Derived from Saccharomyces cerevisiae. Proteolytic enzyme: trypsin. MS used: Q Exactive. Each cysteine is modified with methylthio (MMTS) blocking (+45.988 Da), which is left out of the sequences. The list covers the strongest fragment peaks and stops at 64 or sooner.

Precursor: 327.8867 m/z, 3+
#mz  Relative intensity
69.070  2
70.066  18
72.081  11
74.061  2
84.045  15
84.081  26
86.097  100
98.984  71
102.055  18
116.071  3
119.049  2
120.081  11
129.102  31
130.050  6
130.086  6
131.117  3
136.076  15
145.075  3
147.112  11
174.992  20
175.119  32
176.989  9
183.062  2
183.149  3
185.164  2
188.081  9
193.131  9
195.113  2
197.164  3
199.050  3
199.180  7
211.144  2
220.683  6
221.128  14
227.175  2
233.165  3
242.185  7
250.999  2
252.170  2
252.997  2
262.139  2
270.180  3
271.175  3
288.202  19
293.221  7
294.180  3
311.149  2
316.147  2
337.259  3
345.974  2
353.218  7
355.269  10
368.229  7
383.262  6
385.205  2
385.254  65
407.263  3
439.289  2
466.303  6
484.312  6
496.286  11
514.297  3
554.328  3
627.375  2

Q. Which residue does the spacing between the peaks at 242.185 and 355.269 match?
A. The separation is 113.084, consistent with leucine or isoleucine (L/I) at residue mass 113.084.

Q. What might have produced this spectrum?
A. LKLIEPLR (99%)

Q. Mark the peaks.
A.
L/I immonium: 86.097
y3: 385.254
y1: 175.119
K-NH3 immonium: 84.081
y2: 288.202
E immonium: 102.055
P immonium: 70.066
E-H2O immonium: 84.045
y4-H2O: 496.286
b3: 355.269
y3++: 193.131
b2: 242.185
int(LI-CO): 199.180
y3-NH3: 368.229
int(KLIE): 484.312
y2-NH3: 271.175
b3-H2O: 337.259
int(PL-CO): 183.149
y4: 514.297
y5: 627.375
int(LI): 227.175
int(PL): 211.144

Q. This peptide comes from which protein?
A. GMP synthase [glutamine-hydrolyzing] (GUA1, P38625), residues 370 to 377.

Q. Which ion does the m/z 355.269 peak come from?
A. The peak at m/z 355.269 is the ion b3, which here means the first 3 residues (LKL), charge 1+.

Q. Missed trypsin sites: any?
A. 1 (after K2).